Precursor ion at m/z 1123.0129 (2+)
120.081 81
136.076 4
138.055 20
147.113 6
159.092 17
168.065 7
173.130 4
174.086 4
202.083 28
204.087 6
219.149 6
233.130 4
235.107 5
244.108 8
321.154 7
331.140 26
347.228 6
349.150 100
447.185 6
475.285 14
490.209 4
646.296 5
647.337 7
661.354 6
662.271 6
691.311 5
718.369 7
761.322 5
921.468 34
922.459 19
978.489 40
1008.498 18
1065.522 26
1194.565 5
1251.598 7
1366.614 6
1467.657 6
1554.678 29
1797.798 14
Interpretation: NSFVGWSTDWSPYAD[Carbamidomethyl]QSIK (highly likely)
Modifications: carbamidomethylation on D15 | Matched intensity: 75% | Backbone bonds with an ion: 14 of 18 | Protein's organism: Homo sapiens | Measured neutral mass: 2244.011 Da | Order not fixed by the main ion series: N1-S2, G5-W6, P12-Y13, S17-I18
Peaks accounted for:
349.150 → b3
120.081 → imm F
978.489 → y8
1554.678 → y13
202.083 → b2
331.140 → b3-H2O
1065.522 → y9
159.092 → imm W
475.285 → y4
1797.798 → y15
244.108 → int(GW)
647.337 → y5
1251.598 → y10
718.369 → y6
321.154 → a3
1366.614 → y11
347.228 → y3
147.113 → y1
1467.657 → y12
691.311 → b6
761.322 → b7-NH3
235.107 → int(SF)
136.076 → imm Y
174.086 → a2

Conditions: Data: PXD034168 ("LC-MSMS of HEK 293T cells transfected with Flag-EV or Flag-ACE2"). Sample organism: Homo sapiens. The sample: strain: HEK293T; material: cell lysate; genotype: Flag-ACE2 overexpression; treatment: bait: Flag-ACE2; extract: anti-FLAG M2 immunoprecipitation, whole gel lane. Enzyme: trypsin. Setup: Q Exactive HF, HCD.